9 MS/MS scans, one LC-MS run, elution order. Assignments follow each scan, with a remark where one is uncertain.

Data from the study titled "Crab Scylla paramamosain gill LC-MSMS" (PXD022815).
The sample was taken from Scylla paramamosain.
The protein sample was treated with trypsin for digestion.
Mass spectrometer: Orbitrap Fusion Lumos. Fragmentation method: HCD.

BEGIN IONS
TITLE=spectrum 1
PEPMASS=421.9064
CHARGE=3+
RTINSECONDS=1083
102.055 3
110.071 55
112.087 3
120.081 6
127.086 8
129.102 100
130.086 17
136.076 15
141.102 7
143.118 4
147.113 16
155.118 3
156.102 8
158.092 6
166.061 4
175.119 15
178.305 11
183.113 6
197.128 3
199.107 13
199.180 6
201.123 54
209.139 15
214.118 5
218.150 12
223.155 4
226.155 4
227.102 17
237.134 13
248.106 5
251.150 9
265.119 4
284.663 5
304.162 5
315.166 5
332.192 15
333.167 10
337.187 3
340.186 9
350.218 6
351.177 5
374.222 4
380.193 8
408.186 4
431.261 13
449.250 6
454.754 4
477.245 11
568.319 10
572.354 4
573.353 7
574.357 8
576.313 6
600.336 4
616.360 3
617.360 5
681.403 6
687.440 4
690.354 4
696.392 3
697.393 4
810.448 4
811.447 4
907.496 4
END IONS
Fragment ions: 147.113 (y1 +K) | 218.150 (y2 +A) | 332.192 (y3 +N) | 431.261 (y4 +V) | 568.319 (y5 +H) | 284.663 (y5^2+) | 681.403 (y6 +L) | 810.448 (y7 +E) | 907.496 (y8 +P) | 696.392 (b6) | 129.102 (y1-H2O) | 130.086 (y1-NH3) | 315.166 (y3-NH3) | 340.186 (b3-NH3) | 201.123 (a2) | 350.218 (internal-LHV) | 351.177 (internal-HVN) | 380.193 (internal-ELH) | 477.245 (internal-PELH) | 576.313 (internal-PELHV) | 690.354 (internal-PELHVN) | 102.055 (Imm-E) | 110.071 (Imm-H) | 811.447 (y7 iso1)
Match: DIKPELHVNAK 99%
Molecular formula: C56H94N16O17
Calculated mass: 1262.6983 Da
Backbone bonds with an ion: 8 of 10
From protein: V-type proton ATPase subunit G (O3P69_006955, A0AAW0V4V7)

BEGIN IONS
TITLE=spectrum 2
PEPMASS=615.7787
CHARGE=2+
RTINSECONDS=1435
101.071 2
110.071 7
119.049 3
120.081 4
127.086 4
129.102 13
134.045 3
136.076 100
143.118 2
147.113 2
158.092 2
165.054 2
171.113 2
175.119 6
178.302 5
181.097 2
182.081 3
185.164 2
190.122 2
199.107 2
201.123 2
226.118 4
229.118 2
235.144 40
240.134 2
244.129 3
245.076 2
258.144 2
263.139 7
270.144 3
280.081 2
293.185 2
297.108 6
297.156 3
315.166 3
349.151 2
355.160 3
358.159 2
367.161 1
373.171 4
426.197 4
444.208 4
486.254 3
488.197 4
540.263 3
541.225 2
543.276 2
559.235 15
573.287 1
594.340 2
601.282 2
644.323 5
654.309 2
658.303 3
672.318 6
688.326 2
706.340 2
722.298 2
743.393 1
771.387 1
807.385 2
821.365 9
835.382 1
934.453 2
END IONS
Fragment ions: 134.045 (y1 +D) | 297.108 (y2 +Y) | 263.139 (b2 +YV) | 706.340 (b6) | 821.365 (b7 +D) | 934.453 (b8 +I) | 688.326 (b6-H2O) | 235.144 (a2) | 143.118 (internal-VA-CO) | 171.113 (internal-VA) | 201.123 (internal-DI-CO) | 229.118 (internal-DI) | 240.134 (internal-KE-H2O) | 244.129 (internal-DK) | 245.076 (internal-ED) | 258.144 (internal-KE) | 315.166 (internal-ADK) | 355.160 (internal-DKE-H2O) | 358.159 (internal-EDI) | 373.171 (internal-DKE) | 444.208 (internal-ADKE) | 486.254 (internal-KEDI) | 488.197 (internal-DKED) | 136.076 (Imm-Y)
Match: YVADKEDIYD 55%; anything else 45%

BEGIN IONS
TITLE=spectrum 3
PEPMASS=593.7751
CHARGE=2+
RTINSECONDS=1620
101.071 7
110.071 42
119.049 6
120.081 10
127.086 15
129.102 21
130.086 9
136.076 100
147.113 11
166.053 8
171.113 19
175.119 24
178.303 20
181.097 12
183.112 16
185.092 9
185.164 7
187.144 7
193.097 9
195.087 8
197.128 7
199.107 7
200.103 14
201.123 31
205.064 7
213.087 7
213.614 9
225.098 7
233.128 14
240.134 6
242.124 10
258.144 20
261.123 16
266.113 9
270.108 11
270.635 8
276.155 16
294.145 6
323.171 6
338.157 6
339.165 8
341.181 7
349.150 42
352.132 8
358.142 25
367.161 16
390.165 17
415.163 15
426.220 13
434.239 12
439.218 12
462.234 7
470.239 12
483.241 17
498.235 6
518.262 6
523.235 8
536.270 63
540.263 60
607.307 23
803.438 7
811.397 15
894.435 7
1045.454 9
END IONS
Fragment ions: 147.113 (y1 +K) | 276.155 (y2 +E) | 439.218 (y3 +Y) | 536.270 (y4 +P) | 607.307 (y5 +A) | 811.397 (y7 +GF) | 129.102 (y1-H2O) | 130.086 (y1-NH3) | 258.144 (y2-H2O) | 518.262 (y4-H2O) | 894.435 (y8-CH4SO) | 358.142 (b3-H2O) | 415.163 (b4-H2O) | 201.123 (a2) | 352.132 (internal-M(+15.99)GF) | 390.165 (internal-PYE) | 120.081 (Imm-F) | 136.076 (Imm-Y)
Match: EVM(+15.99)GFAPYEK 98%
Molecular formula: C54H79N11O17S
Calculated mass: 1185.5376 Da
Backbone bonds with an ion: 6 of 9
From protein: 60S ribosomal protein L36 (O3P69_003911, A0AAW0UI26)

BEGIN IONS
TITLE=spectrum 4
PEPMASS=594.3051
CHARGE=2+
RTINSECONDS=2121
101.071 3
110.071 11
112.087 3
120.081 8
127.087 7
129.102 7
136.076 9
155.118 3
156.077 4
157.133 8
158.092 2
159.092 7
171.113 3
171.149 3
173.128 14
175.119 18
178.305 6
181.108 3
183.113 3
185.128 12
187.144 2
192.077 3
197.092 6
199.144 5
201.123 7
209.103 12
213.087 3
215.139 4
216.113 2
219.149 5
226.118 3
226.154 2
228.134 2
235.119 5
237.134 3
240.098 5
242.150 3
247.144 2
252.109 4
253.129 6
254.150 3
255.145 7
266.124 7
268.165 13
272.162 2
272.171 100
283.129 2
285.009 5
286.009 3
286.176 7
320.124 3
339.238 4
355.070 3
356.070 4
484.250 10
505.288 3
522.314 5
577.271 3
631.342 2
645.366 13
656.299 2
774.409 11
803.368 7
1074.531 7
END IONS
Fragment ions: 175.119 (y1 +R) | 272.171 (y2 +P) | 484.250 (y4 +PD) | 656.299 (y6 +GD) | 803.368 (y7 +F) | 185.128 (b2 +IA) | 286.176 (b3 +T) | 158.092 (y1-NH3) | 255.145 (y2-NH3) | 268.165 (b3-H2O) | 157.133 (a2) | 173.128 (internal-TV-CO) | 183.113 (internal-TV-H2O) | 201.123 (internal-TV) | 213.087 (internal-DP) | 219.149 (internal-VF-CO) | 247.144 (internal-VF) | 254.150 (internal-ATV-H2O) | 272.162 (internal-ATV) | 320.124 (internal-FGD) | 112.087 (Imm-R-NH3) | 120.081 (Imm-F)
Match: IATVFGDPDPR 98%
Molecular formula: C53H82N14O17
Calculated mass: 1186.5982 Da
Backbone bonds with an ion: 7 of 10
From protein: Dystroglycan 1 (O3P69_012857, A0AAW0TTL6)

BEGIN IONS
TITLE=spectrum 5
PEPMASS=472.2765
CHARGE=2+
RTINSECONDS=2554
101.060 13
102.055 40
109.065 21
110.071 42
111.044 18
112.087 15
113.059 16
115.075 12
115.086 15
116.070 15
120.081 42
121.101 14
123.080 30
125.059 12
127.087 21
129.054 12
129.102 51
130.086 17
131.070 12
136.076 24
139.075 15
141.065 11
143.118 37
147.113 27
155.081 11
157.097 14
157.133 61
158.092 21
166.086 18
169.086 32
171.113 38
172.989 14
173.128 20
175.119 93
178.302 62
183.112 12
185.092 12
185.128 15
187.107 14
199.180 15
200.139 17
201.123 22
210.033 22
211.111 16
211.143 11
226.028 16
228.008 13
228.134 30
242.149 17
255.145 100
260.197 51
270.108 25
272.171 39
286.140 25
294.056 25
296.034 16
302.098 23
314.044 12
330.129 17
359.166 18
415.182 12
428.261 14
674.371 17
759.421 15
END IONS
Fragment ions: 147.113 (y1 +K) | 260.197 (y2 +L) | 759.421 (y7) | 185.128 (b2 +AL) | 242.149 (b3 +G) | 129.102 (y1-H2O) | 130.086 (y1-NH3) | 157.133 (a2)
Match: ALGLDVDLK 55%; anything else 45%

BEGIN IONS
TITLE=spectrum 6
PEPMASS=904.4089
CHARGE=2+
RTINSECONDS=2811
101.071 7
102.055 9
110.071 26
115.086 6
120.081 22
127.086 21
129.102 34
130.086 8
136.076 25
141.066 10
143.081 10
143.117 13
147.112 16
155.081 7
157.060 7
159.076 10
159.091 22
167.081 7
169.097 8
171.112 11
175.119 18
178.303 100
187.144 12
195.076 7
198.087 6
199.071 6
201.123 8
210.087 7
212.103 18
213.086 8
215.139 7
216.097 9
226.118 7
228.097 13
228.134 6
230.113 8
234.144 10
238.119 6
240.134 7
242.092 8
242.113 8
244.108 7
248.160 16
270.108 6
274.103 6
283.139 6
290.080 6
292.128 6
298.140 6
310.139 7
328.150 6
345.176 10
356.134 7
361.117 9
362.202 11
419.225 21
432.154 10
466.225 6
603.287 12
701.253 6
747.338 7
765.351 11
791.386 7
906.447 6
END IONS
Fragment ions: none made
Match: no reliable match

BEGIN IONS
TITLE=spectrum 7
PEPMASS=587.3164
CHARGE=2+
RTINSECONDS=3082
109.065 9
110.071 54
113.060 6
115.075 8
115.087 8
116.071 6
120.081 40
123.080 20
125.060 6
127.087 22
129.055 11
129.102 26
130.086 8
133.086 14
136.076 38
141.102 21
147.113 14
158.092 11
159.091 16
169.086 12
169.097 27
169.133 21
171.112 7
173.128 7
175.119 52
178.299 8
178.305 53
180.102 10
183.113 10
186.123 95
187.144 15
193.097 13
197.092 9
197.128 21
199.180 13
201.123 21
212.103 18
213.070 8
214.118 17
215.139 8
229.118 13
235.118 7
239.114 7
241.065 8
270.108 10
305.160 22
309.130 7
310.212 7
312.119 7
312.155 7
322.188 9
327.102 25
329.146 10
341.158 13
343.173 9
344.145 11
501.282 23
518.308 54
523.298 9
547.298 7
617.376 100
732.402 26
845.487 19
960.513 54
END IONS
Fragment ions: 175.119 (y1 +R) | 322.188 (y2 +F) | 518.308 (y4 +PV) | 617.376 (y5 +V) | 732.402 (y6 +D) | 845.487 (y7 +L) | 960.513 (y8 +D) | 214.118 (b2 +NV) | 329.146 (b3 +D) | 158.092 (y1-NH3) | 305.160 (y2-NH3) | 501.282 (y4-NH3) | 197.092 (b2-NH3) | 312.119 (b3-NH3) | 186.123 (a2) | 169.133 (internal-VP-CO) | 197.128 (internal-VP) | 201.123 (internal-DL-CO) | 229.118 (internal-DL) | 312.155 (internal-DVP) | 344.145 (internal-DLD) | 120.081 (Imm-F)
Match: NVDLDVPVFR 99%
Molecular formula: C53H84N14O16
Calculated mass: 1172.6190 Da
Backbone bonds with an ion: 7 of 9
From protein: 6-pyruvoyltetrahydropterin synthase (O3P69_003628, A0AAW0UHY7)

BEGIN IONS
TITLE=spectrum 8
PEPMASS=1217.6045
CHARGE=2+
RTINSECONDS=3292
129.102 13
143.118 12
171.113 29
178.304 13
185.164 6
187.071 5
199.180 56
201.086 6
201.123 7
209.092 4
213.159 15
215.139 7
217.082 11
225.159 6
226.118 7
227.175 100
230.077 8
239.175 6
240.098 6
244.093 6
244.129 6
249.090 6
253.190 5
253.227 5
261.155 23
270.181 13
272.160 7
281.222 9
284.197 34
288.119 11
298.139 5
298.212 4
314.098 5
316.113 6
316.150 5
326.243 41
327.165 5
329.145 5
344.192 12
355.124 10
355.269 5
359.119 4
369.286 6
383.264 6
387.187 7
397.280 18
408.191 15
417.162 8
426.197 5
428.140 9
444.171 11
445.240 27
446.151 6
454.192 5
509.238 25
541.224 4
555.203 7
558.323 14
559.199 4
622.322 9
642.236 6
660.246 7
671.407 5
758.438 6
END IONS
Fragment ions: 261.155 (y2 +NK) | 408.191 (y3 +M(+15.99)) | 509.238 (y4 +T) | 622.322 (y5 +I) | 227.175 (b2 +LL) | 326.243 (b3 +V) | 397.280 (b4 +A) | 129.102 (y1-H2O) | 244.129 (y2-NH3) | 344.192 (y3-CH4SO) | 445.240 (y4-CH4SO) | 558.323 (y5-CH4SO) | 671.407 (y6-CH4SO) | 758.438 (y7-CH4SO) | 199.180 (a2) | 369.286 (a4) | 270.181 (internal-VAV) | 272.160 (internal-AVT) | 284.197 (internal-LVA) | 288.119 (internal-TDA) | 298.139 (internal-VTD-H2O) | 316.113 (internal-DAE) | 316.150 (internal-VTD) | 329.145 (internal-AEQ) | 359.119 (internal-NDE) | 383.264 (internal-LVAV) | 387.187 (internal-AVTD) | 417.162 (internal-TDAE) | 444.171 (internal-DAEQ) | 446.151 (internal-NDES)
Match: LLVAVTDAEQDVNDESIITM(+15.99)NK 90%
Molecular formula: C102H172N26O40S
Calculated mass: 2433.1945 Da
Backbone bonds with an ion: 7 of 21
From protein: Cryptocyanin (O3P69_003807, A0AAW0UFM7)

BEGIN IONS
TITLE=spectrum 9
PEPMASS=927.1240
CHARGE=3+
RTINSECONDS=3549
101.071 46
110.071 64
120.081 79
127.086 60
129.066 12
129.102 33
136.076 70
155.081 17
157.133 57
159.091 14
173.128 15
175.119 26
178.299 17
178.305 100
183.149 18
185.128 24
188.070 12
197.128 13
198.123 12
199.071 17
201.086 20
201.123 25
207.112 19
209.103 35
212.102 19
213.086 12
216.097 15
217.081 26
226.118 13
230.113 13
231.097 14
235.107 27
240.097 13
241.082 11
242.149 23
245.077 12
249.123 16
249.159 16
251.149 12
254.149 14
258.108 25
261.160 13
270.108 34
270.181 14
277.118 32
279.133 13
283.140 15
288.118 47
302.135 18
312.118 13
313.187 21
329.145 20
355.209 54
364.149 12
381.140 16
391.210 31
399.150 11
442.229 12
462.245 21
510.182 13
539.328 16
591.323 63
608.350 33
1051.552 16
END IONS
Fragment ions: none made
Match: unidentified